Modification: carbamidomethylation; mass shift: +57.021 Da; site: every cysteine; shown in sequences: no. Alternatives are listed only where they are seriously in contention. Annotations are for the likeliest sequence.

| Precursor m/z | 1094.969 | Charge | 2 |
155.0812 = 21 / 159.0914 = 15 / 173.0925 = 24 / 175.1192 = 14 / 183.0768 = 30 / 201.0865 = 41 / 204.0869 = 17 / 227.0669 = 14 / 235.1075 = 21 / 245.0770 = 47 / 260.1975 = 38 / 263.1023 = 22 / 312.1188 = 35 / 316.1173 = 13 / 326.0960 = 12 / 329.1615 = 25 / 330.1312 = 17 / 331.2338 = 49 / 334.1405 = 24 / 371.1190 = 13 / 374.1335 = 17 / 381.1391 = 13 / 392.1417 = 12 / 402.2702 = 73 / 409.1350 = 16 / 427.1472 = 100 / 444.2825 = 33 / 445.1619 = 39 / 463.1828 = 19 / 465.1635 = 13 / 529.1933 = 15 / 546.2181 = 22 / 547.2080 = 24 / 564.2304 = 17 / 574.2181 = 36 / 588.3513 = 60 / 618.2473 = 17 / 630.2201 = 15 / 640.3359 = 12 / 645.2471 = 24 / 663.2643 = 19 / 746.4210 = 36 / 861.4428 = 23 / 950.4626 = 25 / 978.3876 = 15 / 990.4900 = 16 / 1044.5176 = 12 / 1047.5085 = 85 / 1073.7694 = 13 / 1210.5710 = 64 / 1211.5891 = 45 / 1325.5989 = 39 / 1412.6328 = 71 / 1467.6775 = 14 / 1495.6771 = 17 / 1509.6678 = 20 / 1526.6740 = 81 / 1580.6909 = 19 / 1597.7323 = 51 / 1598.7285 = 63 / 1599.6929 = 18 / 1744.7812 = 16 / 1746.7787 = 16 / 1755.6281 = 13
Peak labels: y2 = 260.1975, y3 = 331.2338, y4 = 402.2702, y5 = 588.3513, y7 = 746.4210, y8 = 861.4428, y9 = 990.4900, y10 = 1047.5085, y11 = 1210.5710, y12 = 1325.5989, y13 = 1412.6328, y14 = 1526.6740, y15 = 1597.7323, y16 = 1744.7812, b2 = 201.0865, b3 = 330.1312, b4 = 445.1619, b6 = 663.2643, y14-NH3 = 1509.6678, y15-NH3 = 1580.6909, b2-H2O = 183.0768, b3-H2O = 312.1188, b4-H2O = 427.1472, b5-H2O = 574.2181, b6-H2O = 645.2471, a2 = 173.0925, int(ED-H2O) = 227.0669, int(DF-CO) = 235.1075, int(ED) = 245.0770, int(DF) = 263.1023, int(AWA) = 329.1615, int(DFA) = 334.1405, int(AEDF) = 463.1828, int(DYGE) = 465.1635, imm W = 159.0914, y15 13C = 1598.7285
Peptide call: EAEDFANSDYGEDSAWAALK 99%
Theoretical neutral mass: 2187.9233 Da; Backbone bonds with an ion: 16 of 19; Residues whose order the peaks leave open: E1-A2, S14-A15, L19-K20

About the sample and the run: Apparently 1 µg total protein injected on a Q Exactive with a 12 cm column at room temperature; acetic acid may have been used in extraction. Enzyme used for proteolysis: trypsin. Fragmentation | HCD.